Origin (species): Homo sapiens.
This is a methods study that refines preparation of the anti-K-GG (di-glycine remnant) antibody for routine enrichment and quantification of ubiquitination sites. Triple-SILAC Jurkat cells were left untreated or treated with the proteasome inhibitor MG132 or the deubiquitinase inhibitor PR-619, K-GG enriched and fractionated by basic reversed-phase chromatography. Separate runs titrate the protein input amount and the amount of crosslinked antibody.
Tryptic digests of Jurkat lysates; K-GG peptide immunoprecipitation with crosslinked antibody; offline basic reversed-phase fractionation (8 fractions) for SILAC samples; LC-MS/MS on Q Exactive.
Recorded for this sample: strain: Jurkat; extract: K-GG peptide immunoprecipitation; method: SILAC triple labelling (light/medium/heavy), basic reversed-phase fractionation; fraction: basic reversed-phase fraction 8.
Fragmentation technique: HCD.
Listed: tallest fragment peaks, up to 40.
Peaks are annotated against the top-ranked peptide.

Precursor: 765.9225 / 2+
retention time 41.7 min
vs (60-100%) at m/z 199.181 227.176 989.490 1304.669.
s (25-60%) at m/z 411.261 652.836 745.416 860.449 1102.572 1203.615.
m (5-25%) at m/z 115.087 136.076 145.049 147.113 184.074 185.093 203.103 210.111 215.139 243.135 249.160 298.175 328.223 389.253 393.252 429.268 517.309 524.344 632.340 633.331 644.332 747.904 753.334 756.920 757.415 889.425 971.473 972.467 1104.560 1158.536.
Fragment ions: int(TT-H2O) = 185.093; a2 = 199.181; int(TT) = 203.103; int(LT) = 215.139; b2 = 227.176; int(IE) = 243.135; b3 = 328.223; y3 = 389.253; b4-H2O = 411.261; b4 = 429.268; y4 = 517.309; b5-H2O = 524.344; y5 = 632.340; y11-NH3^2 = 644.332; y11^2 = 652.836; y6 = 745.416; prec-H2O^2 = 756.920; prec-NH3^2 = 757.415; y7 = 860.449; y8-H2O = 971.473; y8-NH3 = 972.467; y8 = 989.490; y9 = 1102.572; y10 = 1203.615; y11 = 1304.669
Match: ILTTIEDLDQKKN, probability 0.99
Mods: none | Chemical formula: C66H115N17O24 | Calculated monoisotopic mass: 1529.8301 Da | Precursor mass error: +0.2 ppm | Taxon: Homo sapiens | Order not fixed by the main ion series: K11-N13